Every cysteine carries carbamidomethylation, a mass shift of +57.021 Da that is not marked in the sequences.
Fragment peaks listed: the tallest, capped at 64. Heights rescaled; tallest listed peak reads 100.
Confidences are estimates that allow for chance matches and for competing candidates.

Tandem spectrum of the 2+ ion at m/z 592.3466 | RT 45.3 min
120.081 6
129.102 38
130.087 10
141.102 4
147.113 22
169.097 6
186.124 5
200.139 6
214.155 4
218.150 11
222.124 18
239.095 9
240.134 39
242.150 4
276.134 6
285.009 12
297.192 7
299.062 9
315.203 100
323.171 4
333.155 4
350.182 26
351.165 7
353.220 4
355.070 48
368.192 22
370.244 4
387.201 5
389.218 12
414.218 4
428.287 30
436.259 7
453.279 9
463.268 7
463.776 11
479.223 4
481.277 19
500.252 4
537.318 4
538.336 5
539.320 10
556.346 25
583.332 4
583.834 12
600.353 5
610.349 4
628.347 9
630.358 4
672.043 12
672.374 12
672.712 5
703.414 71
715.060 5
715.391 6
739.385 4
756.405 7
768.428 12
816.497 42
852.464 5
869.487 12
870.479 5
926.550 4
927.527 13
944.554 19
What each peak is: 147.113 -> y1 +K; 218.150 -> y2 +A; 315.203 -> y3 +P; 428.287 -> y4 +L; 556.346 -> y5 +Q; 703.414 -> y6 +F; 816.497 -> y7 +L; 944.554 -> y8 +Q; 240.134 -> b2 +[Gln->pyro-Glu]-QK; 368.192 -> b3 +Q; 481.277 -> b4 +L; 628.347 -> b5 +F; 756.405 -> b6 +Q; 869.487 -> b7 +L; 129.102 -> y1-H2O; 130.087 -> y1-NH3; 200.139 -> y2-H2O; 297.192 -> y3-H2O; 539.320 -> y5-NH3; 927.527 -> y8-NH3; 222.124 -> b2-H2O; 350.182 -> b3-H2O; 351.165 -> b3-NH3; 463.268 -> b4-H2O; 852.464 -> b7-NH3; 453.279 -> a4; 600.353 -> a5; 583.834 -> precursor-NH3^2; 141.102 -> internal PA-CO; 169.097 -> internal PA; 214.155 -> internal QL-CO; 242.150 -> internal QL; 276.134 -> internal FQ; 370.244 -> internal KQL; 389.218 -> internal QLF; 120.081 -> F immonium
Peptide: [Gln->pyro-Glu]-QKQLFQLPAK
Chance of being right: 99%
Chemical formula: C56H90N14O14
Mass error: +2.2 ppm
Backbone bonds with an ion: 8 of 9
Protein: Mortality factor 4-like protein 2 (MORF4L2, Q15014)
Residues: 143-152
Organism: Homo sapiens
Neutral mass: 1182.679 Da
Stretches of unproven order: Q1-K2

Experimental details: Sample source (organism): Homo sapiens. Cleavage enzyme: trypsin. The method of fragmentation was HCD.